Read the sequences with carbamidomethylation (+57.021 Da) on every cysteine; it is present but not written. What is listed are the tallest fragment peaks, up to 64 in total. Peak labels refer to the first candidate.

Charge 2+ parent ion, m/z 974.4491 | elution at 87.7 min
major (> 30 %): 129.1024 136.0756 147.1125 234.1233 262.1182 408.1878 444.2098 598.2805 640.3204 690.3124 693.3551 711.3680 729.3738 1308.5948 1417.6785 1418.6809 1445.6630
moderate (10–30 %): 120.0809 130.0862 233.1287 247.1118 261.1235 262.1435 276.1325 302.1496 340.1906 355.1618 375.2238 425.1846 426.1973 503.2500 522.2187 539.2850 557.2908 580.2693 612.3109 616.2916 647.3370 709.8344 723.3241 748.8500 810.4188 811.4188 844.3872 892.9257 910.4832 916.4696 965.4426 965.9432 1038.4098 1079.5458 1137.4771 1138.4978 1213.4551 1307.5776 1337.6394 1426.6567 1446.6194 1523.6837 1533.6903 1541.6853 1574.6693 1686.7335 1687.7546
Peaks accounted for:
- y1, 147.11
- y2, 262.14
- y3, 375.22
- y8, 1079.55
- y10, 1337.64
- y12, 1523.68
- b2, 262.12
- b3, 425.18
- b13, 1686.73
- y1-H2O, 129.10
- y1-NH3, 130.09
- a2, 234.12
- p-H2O++, 965.44
- p-NH3++, 965.94
- imm(F), 120.08
- imm(Y), 136.08
Candidate sequences:
1) NFYDAEEYHQLYLDK (prob. 90%)
Mods: none
Molecular formula: C90H122N20O29
Calculated mass: 1946.8687 Da
Precursor mass error: +7.7 ppm
Explained intensity: 30%
Bond coverage: 7 of 14
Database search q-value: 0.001
Observed mass: 1946.884 Da

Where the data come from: Digested with trypsin. Method used for fragmentation: HCD.